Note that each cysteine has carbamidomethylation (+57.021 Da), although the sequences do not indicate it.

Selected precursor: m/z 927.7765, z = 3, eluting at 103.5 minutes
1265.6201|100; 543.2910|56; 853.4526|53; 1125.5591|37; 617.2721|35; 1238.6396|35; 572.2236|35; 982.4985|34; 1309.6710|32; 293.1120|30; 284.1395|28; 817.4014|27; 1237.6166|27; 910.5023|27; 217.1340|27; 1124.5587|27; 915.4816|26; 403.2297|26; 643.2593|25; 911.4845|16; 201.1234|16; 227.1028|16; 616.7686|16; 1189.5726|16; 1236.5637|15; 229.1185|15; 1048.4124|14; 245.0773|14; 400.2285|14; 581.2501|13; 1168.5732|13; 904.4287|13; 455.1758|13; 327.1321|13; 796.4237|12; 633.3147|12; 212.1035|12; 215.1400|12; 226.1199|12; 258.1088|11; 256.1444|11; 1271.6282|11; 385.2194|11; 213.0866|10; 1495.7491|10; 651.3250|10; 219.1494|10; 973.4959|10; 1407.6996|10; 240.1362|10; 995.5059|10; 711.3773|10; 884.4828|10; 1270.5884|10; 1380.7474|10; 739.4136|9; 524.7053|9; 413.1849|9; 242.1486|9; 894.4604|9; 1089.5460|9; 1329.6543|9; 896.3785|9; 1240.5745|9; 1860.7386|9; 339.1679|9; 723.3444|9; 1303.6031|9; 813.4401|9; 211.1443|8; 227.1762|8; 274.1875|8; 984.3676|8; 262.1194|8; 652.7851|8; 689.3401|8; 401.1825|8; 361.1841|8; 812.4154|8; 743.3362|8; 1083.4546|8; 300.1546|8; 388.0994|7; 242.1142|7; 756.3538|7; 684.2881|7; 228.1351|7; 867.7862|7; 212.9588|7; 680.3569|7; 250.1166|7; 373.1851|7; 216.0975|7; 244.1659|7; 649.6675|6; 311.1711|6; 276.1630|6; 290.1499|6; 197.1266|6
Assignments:
ion	m/z
y2 +DR	290.1499
y5 +PGV	543.2910
y7 +PV	739.4136
y8 +G	796.4237
y9 +G	853.4526
y10 +E	982.4985
y11 +W	1168.5732
y12 +P	1265.6201
y12++	633.3147
y14 +AA	1407.6996
b11	1048.4124
y19-NH3++	894.4604
b3-H2O	212.1035
int(ASG)	216.0975
int(AAP)	240.1362
int(AAAP)	311.1711
int(PWE)	413.1849
Best match: AASGEDSTEEALAAAAAPWEGGPVPGVDR
Est. probability: 90%
Elemental formula: C118H181N33O45
Matched intensity: 25%
Bonds covered: 10 of 28
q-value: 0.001
Source protein: WASH complex subunit 2A (WASHC2A, Q641Q2)
Protein positions: 1085-1113
Residues whose order the peaks leave open: A1-A11, L12-A15, P23-V24, P25-V27, D28-R29

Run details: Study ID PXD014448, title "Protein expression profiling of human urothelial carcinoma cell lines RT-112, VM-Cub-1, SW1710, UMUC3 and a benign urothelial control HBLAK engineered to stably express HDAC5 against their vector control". The sample was obtained from Homo sapiens. The sample: strain: VM-CUB-1; material: cultured cells; genotype: HDAC5 overexpression (lentiviral); health: urothelial carcinoma; medium: DMEM GlutaMAX with 10% fetal calf serum. Proteins were subjected to digestion with trypsin. Instrument and fragmentation method: Q Exactive, HCD.